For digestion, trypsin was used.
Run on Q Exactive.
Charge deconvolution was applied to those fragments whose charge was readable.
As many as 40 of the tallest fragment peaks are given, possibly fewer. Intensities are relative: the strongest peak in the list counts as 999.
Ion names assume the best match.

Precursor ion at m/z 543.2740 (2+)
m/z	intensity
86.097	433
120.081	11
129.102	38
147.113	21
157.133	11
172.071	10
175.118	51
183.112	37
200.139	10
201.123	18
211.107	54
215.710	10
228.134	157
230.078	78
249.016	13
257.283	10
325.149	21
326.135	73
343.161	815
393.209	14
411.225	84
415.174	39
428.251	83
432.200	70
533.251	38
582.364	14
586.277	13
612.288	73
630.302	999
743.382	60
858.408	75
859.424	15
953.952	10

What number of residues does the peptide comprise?
Peptide length = 9 residues.

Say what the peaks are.
imm L/I 86.097; y1 175.118; a2 200.139; b2-17 211.107; b2 228.134; ND internal 230.078; b3-18 325.149; b3-17 326.135; b3 343.161; y3-17 415.174; y3 432.200; y4 533.251; y5-18 612.288; y5 630.302; y6 743.382; y7 858.408

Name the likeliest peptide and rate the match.
LNDIPTPC[Carbamidomethyl]R
Chance of being right: 99%
Other possibilities: n/a

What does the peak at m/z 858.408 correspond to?
The annotation at m/z 858.408 is y7, which stands for the last 7 residues (DIPTPCR), charge 1+.